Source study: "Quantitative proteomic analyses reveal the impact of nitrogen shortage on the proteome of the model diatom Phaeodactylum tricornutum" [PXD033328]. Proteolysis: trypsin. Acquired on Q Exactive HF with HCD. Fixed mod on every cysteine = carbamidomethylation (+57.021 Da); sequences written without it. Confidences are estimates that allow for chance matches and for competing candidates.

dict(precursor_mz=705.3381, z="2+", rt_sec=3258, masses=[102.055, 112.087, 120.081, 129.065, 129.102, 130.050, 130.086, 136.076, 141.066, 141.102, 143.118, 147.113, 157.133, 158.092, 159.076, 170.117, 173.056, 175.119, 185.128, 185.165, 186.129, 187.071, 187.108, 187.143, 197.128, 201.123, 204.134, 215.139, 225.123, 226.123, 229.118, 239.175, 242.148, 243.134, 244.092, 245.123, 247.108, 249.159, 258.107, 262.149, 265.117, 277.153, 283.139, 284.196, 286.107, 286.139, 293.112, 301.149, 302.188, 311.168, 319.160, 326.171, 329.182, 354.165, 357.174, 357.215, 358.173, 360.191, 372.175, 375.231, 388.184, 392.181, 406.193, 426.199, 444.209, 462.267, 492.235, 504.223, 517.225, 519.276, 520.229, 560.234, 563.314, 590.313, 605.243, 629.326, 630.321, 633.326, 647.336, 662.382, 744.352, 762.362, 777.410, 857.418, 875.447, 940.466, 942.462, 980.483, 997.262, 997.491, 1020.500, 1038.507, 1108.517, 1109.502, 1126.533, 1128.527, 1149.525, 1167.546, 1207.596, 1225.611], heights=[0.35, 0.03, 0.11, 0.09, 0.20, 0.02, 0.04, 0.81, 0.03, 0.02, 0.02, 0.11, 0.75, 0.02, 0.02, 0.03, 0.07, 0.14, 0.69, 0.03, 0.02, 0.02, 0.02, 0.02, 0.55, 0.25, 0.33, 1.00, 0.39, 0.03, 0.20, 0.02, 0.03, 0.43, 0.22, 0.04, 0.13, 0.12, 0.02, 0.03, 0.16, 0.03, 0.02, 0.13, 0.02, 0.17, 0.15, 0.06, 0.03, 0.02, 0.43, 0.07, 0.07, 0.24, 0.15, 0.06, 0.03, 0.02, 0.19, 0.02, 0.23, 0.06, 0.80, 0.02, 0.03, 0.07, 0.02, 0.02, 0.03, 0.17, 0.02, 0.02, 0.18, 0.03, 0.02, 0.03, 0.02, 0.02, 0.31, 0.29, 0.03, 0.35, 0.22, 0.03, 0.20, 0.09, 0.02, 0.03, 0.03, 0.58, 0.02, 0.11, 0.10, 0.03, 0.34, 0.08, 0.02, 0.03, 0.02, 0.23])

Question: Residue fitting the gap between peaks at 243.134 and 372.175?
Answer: Observed 129.041, residue mass 129.043, matched to glutamate (E).

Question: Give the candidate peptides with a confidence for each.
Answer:
1. ELEYLDGAISN[Deamidated]GK [high, 90%]

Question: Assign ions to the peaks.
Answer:
ion	m/z
a2	215.139
immonium Y	136.076
y4	406.193
internal-AI-CO	157.133
internal-AI	185.128
y3	319.160
b2	243.134
b2-H2O	225.123
y8	762.362
a1	102.055
y2	204.134
y7	647.336
internal-IS	201.123
b3-H2O	354.165
y4-H2O	388.184
internal-DGA	244.092
internal-LD	229.118
y1-H2O	129.102
y9	875.447
b3	372.175
y5	519.276
internal-LDG	286.139
internal-EY-CO	265.117
internal-LDGA	357.174
internal-EY	293.112
internal-YL-CO	249.159
y1	147.113
y10	1038.507
internal-GA	129.065
internal-GAIS	329.182
internal-DG	173.056
internal-YLD	392.181
y3-H2O	301.149
y1-NH3	130.086
y8-H2O	744.352
internal-YL	277.153
y11	1167.546
y7-H2O	629.326
y6	590.313
b4-H2O	517.225
internal-GAI	242.148
y2-NH3	187.108
y10-H2O	1020.500
internal-AI isotope	186.129

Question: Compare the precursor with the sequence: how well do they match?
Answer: theoretical_mz=705.3434; error=-7.5 ppm.

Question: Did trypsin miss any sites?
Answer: No missed sites.

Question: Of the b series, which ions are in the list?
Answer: b2 and b3.

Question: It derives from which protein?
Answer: Phosphoglycerate kinase (PGK1, Q9M7P7), residues 218 to 230.